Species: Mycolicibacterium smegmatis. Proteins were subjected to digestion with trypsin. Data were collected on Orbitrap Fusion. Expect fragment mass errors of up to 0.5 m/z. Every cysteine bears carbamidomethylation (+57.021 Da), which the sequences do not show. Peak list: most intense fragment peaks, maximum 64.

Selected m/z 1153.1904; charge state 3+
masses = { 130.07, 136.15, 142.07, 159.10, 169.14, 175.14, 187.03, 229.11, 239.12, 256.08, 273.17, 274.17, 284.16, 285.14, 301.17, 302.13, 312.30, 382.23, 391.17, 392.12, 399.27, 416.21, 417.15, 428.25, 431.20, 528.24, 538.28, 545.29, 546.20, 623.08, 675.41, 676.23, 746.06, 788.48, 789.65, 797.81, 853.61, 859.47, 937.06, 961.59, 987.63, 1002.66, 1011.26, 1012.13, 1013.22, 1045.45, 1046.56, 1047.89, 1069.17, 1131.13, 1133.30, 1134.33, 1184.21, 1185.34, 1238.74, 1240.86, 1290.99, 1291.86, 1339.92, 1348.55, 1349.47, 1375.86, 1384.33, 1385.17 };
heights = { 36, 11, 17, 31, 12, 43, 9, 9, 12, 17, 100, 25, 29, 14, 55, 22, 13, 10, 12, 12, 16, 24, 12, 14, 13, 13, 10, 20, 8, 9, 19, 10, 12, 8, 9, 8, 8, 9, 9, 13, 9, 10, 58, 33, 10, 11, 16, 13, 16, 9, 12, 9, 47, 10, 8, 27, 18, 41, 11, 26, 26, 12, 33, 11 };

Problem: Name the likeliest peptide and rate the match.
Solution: NWDEFADTLTEDVRGDYGQSLGEALHFTDR
Chance of being right: 99%

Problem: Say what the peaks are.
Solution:
a2: 273.17
y18^2: 1011.26
b2: 301.17
y1: 175.14
imm. W: 159.10
b2-NH3: 284.16
y24^2: 1348.55
b3: 416.21
b4: 545.29
y5: 675.41
y23^2 or b23-H2O^2: 1290.99
b3-NH3: 399.27
y17^2: 961.59
b4-NH3: 528.24
y3: 391.17
y20^2: 1133.30
imm. Y: 136.15
y9: 1045.45
y4: 538.28
y5+i: 676.23
y21^3: 789.65
y7: 859.47
y6: 788.48
b4+i: 546.20

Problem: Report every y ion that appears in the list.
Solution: y1, y3, y4, y5, y6, y7, y9, y17, y18, y20, y21 and y24.

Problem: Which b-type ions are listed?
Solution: b2, b3 and b4.

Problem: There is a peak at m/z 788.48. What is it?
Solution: You are looking at y6 at m/z 788.48, which corresponds to the last 6 residues (LHFTDR), charge 1+.